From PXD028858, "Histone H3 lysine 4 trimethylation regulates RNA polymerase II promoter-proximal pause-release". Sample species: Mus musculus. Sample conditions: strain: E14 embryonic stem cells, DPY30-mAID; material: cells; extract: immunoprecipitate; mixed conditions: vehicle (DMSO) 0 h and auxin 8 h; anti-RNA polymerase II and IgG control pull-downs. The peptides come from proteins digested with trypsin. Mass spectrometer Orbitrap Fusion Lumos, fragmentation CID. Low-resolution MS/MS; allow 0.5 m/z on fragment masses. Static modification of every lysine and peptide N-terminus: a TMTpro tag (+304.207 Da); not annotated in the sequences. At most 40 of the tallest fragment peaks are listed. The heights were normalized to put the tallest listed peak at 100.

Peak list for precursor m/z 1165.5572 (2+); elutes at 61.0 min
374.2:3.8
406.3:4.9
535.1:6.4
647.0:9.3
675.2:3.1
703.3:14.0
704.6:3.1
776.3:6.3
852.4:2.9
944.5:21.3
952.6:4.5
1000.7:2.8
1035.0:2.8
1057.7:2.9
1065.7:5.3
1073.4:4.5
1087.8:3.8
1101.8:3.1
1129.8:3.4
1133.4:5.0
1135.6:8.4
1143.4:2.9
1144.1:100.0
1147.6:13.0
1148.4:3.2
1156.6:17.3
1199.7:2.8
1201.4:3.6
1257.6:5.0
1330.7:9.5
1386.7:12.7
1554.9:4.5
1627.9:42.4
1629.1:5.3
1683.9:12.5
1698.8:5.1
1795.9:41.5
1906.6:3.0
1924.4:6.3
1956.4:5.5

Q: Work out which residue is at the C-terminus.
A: It is arginine (R).

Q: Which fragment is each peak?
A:
374.2: y3
406.3: b1
535.1: b2
647.0: y6
675.2: a4
703.3: b4
776.3: y7
944.5: y9
1000.7: b7
1073.4: y10
1129.8: b8
1156.6: p-H2O^2+
1201.4: y11
1257.6: b9
1330.7: y12
1386.7: b10
1554.9: b12
1627.9: y15
1683.9: b13
1698.8: y16
1795.9: y17

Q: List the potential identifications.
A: TEPAPAEEQEPAEGTDQAR
Confidence: 99%
Not ruled out: nothing close

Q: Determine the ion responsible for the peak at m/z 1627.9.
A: For m/z 1627.9, the assignment is y15: the last 15 residues (PAEEQEPAEGTDQAR), charge 1+.

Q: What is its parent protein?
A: A-kinase anchor protein 12 (Akap12, Q9WTQ5), residues 330 to 348.

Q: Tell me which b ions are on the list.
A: b1, b2, b4, b7, b8, b9, b10, b12 and b13.